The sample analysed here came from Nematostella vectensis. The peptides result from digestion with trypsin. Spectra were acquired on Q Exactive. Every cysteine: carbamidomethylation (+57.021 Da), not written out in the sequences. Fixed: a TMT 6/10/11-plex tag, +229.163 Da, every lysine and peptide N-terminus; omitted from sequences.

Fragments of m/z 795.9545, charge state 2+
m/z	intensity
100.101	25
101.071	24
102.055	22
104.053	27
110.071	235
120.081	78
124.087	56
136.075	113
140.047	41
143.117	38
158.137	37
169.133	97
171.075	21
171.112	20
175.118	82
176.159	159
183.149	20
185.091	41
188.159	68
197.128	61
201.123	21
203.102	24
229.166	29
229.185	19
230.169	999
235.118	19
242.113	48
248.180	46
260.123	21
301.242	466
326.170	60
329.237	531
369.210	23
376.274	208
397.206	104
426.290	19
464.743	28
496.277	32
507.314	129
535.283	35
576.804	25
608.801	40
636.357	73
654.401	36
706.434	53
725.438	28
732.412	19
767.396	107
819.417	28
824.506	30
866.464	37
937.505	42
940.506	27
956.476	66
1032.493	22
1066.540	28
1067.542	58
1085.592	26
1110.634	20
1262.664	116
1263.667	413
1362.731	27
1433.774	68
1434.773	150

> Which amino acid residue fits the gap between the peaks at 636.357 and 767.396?
Observed difference: 131.039. Matching residue: methionine (M). Residue mass: 131.040.

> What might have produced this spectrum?
VPVEAVMEMK (prob. 0.99)

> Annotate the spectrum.
mz,ion
102.055,immonium E
104.053,immonium M
230.169,whole tag
301.242,a1
326.170,int. PVE
329.237,b1
376.274,y1
397.206,int. PVEA
426.290,b2
496.277,int. PVEAV
507.314,y2
636.357,y3
654.401,b4
725.438,b5
767.396,y4
824.506,b6
866.464,y5
937.505,y6
1066.540,y7
1262.664,y9

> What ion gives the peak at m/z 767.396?
The signal at m/z 767.396 is annotated y4: the last 4 residues (MEMK), charge 1+.

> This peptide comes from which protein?
B30.2/SPRY domain-containing protein (NEMVEDRAFT_v1g124375, A7SN18), residues 339 to 348.